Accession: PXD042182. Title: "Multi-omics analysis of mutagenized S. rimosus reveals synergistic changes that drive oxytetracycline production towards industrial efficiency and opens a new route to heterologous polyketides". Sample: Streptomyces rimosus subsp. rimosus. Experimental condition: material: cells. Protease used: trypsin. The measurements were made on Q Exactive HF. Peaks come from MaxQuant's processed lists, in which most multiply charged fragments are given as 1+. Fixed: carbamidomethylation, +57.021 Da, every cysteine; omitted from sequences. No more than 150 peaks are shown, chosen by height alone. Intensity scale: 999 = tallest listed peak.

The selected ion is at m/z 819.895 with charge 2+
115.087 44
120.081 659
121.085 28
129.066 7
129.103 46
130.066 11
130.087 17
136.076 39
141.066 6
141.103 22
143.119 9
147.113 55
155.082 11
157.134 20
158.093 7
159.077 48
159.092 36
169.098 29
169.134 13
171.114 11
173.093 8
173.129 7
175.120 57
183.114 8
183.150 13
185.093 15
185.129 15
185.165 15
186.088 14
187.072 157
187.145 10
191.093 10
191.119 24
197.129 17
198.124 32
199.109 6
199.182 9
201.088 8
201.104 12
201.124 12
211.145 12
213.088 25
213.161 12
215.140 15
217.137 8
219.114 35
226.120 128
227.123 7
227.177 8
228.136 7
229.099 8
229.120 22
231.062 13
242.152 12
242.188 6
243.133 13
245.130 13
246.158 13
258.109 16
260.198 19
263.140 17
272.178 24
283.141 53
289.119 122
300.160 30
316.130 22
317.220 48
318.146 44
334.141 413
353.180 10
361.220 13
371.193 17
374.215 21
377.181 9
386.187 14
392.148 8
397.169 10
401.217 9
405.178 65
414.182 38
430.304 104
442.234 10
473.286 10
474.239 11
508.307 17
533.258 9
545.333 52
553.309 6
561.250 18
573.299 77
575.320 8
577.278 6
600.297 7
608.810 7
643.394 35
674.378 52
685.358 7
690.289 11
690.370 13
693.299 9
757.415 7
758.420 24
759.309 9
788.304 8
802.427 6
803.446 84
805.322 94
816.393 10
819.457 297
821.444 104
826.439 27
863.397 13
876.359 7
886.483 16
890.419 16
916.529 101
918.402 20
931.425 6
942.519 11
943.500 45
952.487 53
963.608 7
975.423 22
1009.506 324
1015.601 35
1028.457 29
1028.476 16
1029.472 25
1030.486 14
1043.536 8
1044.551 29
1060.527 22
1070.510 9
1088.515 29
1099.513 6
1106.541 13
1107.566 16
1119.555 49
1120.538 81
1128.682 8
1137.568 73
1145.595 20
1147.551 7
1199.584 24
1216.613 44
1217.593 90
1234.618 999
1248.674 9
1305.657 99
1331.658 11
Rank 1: DAFAPQGMFEDLGLK [very high, 99%]
Calculated mass: 1637.7759 Da | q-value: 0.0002 | Source protein: 1-deoxy-D-xylulose-5-phosphate synthase (dxs1, A0ABY3YZF5) | Species: Streptomyces rimosus
Interpreted peaks: 120.081 [imm F]; 121.085 [imm F isotope]; 129.103 [y1-H2O]; 130.087 [y1-NH3]; 141.103 [int(AP-CO)]; 143.119 [int(LG-CO)]; 147.113 [y1]; 158.093 [int(QG-CO)]; 159.077 [a2]; 169.098 [int(AP)]; 171.114 [int(LG)]; 186.088 [int(QG)]; 187.072 [b2]; 191.119 [int(AF-CO)]; 198.124 [int(PQ-CO)]; 201.124 [int(DL-CO)]; 219.114 [int(AF)]; 226.120 [int(PQ)]; 227.123 [int(PQ) isotope]; 229.120 [int(DL)]; 242.188 [y2-H2O]; 260.198 [y2]; 283.141 [int(PQG)]; 316.130 [b3-H2O]; 317.220 [y3]; 334.141 [b3]; 377.181 [a4]; 392.148 [int(FED)]; 405.178 [b4]; 414.182 [int(PQGM)]; 430.304 [y4]; 545.333 [y5]; 561.250 [int(PQGMF)]; 608.810 [y11-H2O++]; 674.378 [y6]; 952.487 [y8]; 1009.506 [y9]; 1119.555 [y10-H2O]; 1120.538 [y10-NH3]; 1137.568 [y10]; 1216.613 [y11-H2O]; 1217.593 [y11-NH3]; 1234.618 [y11]; 1305.657 [y12]